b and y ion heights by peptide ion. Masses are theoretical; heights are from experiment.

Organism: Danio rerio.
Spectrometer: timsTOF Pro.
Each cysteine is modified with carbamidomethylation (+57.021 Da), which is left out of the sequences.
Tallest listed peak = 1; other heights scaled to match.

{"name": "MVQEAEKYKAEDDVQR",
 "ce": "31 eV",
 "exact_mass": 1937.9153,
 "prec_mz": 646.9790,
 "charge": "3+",
 "Mz": [790.88, 402.25, 904.44, 517.27, 854.91, 690.84, 832.38, 554.28, 979.46, 632.30, 726.36, 769.35, 231.12, 882.91, 416.69, 711.83, 761.34, 488.22, 626.32, 480.74, 562.27, 559.25, 688.30, 359.17, 960.47, 1123.54, 1251.63],
 "RelativeIntensity": [1.00, 0.91, 0.89, 0.82, 0.72, 0.58, 0.55, 0.47, 0.46, 0.44, 0.40, 0.40, 0.39, 0.39, 0.36, 0.35, 0.28, 0.27, 0.27, 0.25, 0.25, 0.18, 0.18, 0.16, 0.16, 0.12, 0.09],
 "assignment": ["y13 2+", "y3", "y15 2+", "y4", "y14 2+", "y11 2+", "y7", "b9 2+", "b8", "y5", "y12 2+", "b13 2+", "b2", "b15 2+", "y7 2+", "b12 2+", "y6", "b4", "y10 2+", "y8 2+", "y9 2+", "b5", "b6", "b3", "y8", "y9", "y10"]}

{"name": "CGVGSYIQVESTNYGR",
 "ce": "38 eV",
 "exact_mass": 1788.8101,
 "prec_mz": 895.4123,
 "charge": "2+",
 "Mz": [697.33, 826.37, 624.24, 1053.50, 374.15, 461.18, 737.33, 317.13, 509.25, 1166.58, 218.06, 964.46, 925.44, 395.20, 1180.53, 865.39, 1329.64, 610.29, 1093.50, 1281.58],
 "RelativeIntensity": [1.00, 0.66, 0.60, 0.42, 0.39, 0.38, 0.38, 0.36, 0.36, 0.36, 0.35, 0.35, 0.33, 0.31, 0.23, 0.20, 0.17, 0.10, 0.08, 0.08],
 "assignment": ["y6", "y7", "b6", "y9", "b4", "b5", "b7", "b3", "y4", "y10", "b2", "b9", "y8", "y3", "b11", "b8", "y11", "y5", "b10", "b12"]}

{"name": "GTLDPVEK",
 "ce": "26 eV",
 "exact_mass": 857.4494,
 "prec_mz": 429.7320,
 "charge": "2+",
 "Mz": [472.28, 587.30, 700.39, 276.16, 375.22, 387.19, 484.24, 272.16, 712.35],
 "RelativeIntensity": [1.00, 0.24, 0.19, 0.09, 0.06, 0.05, 0.04, 0.04, 0.02],
 "assignment": ["y4", "y5", "y6", "y2", "y3", "b4", "b5", "b3", "b7"]}

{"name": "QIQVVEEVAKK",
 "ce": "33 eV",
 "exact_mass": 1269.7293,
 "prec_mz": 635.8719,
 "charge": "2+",
 "Mz": [242.15, 346.24, 703.40, 1029.59, 469.28, 802.47, 574.36, 445.31, 275.21, 370.21, 901.54],
 "RelativeIntensity": [1.00, 0.97, 0.95, 0.83, 0.76, 0.69, 0.62, 0.57, 0.45, 0.45, 0.19],
 "assignment": ["b2", "y3", "y6", "y9", "b4", "y7", "y5", "y4", "y2", "b3", "y8"]}

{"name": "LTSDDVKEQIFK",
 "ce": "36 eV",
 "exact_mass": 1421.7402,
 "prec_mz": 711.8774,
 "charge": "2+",
 "Mz": [294.18, 407.27, 532.22, 1006.56, 792.46, 417.20, 888.43, 1121.58, 759.39, 1208.62, 215.14, 891.53, 535.32, 664.37, 1276.64, 631.29, 1309.66, 1016.49, 1129.57],
 "RelativeIntensity": [1.00, 0.67, 0.59, 0.51, 0.49, 0.47, 0.44, 0.43, 0.43, 0.40, 0.36, 0.35, 0.30, 0.29, 0.20, 0.16, 0.11, 0.06, 0.06],
 "assignment": ["y2", "y3", "b5", "y8", "y6", "b4", "b8", "y9", "b7", "y10", "b2", "y7", "y4", "y5", "b11", "b6", "y11", "b9", "b10"]}

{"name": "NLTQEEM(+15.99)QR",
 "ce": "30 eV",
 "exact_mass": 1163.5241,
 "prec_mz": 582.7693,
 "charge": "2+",
 "Mz": [450.21, 937.40, 303.18, 329.18, 579.26, 715.33, 708.30, 586.28, 836.36, 457.24],
 "RelativeIntensity": [1.00, 0.60, 0.57, 0.48, 0.48, 0.48, 0.43, 0.35, 0.27, 0.20],
 "assignment": ["y3", "y7", "y2", "b3", "y4", "b6", "y5", "b5", "y6", "b4"]}

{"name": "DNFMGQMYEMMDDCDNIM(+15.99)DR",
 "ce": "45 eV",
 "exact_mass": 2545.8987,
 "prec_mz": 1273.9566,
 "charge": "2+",
 "Mz": [377.15, 437.18, 550.27, 664.31, 565.21, 824.31, 987.37],
 "RelativeIntensity": [1.00, 0.94, 0.83, 0.56, 0.52, 0.52, 0.27],
 "assignment": ["b3", "y3", "y4", "y5", "b5", "b7", "b8"]}

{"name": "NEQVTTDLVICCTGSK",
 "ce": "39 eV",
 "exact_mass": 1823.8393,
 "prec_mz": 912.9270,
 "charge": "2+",
 "Mz": [372.15, 788.34, 471.22, 712.28, 924.43, 392.21, 825.36, 1354.63, 244.09, 673.32, 1152.54, 1113.58, 291.17, 1000.49, 1253.59, 1433.64, 572.27, 901.43, 552.24, 1037.51],
 "RelativeIntensity": [1.00, 0.41, 0.30, 0.28, 0.24, 0.23, 0.22, 0.21, 0.18, 0.17, 0.17, 0.11, 0.10, 0.07, 0.07, 0.06, 0.06, 0.06, 0.05, 0.05],
 "assignment": ["b3", "b7", "b4", "y6", "y8", "y4", "y7", "y12", "b2", "b6", "y10", "b10", "y3", "b9", "y11", "b12", "b5", "b8", "y5", "y9"]}

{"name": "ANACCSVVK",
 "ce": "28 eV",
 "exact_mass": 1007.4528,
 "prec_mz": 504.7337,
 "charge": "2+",
 "Mz": [752.34, 432.28, 592.31, 823.38, 246.18, 257.12, 417.16, 345.25, 664.22, 937.42],
 "RelativeIntensity": [1.00, 0.77, 0.70, 0.56, 0.31, 0.30, 0.16, 0.12, 0.07, 0.06],
 "assignment": ["y6", "y4", "y5", "y7", "y2", "b3", "b4", "y3", "b6", "y8"]}

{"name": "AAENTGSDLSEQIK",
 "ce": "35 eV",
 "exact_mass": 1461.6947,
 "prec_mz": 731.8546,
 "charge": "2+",
 "Mz": [604.33, 832.44, 976.49, 717.41, 386.17, 487.21, 1077.54, 1191.59, 517.30, 272.12, 919.47, 388.26, 859.38, 260.20, 544.24, 1320.63, 1316.60, 746.30, 1075.45, 1203.51],
 "RelativeIntensity": [1.00, 0.75, 0.68, 0.48, 0.44, 0.42, 0.41, 0.41, 0.37, 0.32, 0.29, 0.25, 0.23, 0.20, 0.14, 0.12, 0.11, 0.06, 0.05, 0.05],
 "assignment": ["y5", "y7", "y9", "y6", "b4", "b5", "y10", "y11", "y4", "b3", "y8", "y3", "b9", "y2", "b6", "y12", "b13", "b8", "b11", "b12"]}